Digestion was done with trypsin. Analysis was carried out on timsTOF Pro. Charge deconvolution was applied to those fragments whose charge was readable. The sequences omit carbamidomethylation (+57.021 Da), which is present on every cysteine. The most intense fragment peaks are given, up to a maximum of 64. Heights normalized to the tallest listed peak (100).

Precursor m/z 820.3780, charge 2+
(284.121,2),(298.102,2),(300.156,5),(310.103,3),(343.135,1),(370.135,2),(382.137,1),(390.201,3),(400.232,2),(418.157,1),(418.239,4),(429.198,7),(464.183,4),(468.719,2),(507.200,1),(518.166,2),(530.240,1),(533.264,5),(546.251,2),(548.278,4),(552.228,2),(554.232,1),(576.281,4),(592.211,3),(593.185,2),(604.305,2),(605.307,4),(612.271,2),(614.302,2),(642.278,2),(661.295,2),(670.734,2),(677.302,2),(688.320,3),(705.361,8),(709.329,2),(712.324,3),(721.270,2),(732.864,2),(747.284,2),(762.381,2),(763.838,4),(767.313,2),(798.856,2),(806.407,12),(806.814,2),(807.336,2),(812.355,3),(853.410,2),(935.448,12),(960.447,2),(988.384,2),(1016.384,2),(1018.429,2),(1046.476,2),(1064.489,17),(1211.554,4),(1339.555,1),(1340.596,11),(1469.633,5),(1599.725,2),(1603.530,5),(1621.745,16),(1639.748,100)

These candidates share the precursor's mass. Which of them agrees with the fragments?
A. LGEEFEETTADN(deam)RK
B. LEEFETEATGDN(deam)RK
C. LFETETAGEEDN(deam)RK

A
Ion types: b and y; matched: 13 for A, 4 for B and 4 for C.

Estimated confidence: 0.85
Could also be: LGEEFEETTADNR(cit)K 0.10
Peak annotations (best match): b3 (300.156), y3-H2O (400.232), y3 (418.239), b4 (429.198), y4 (533.264), y5 (604.305), y6-NH3 (688.320), y6 (705.361), y13^2 (763.838), y7 (806.407), y8 (935.448), b9-H2O (1018.429), y9-H2O (1046.476), y9 (1064.489), y10 (1211.554), y11 (1340.596), y12 (1469.633), p (1639.748)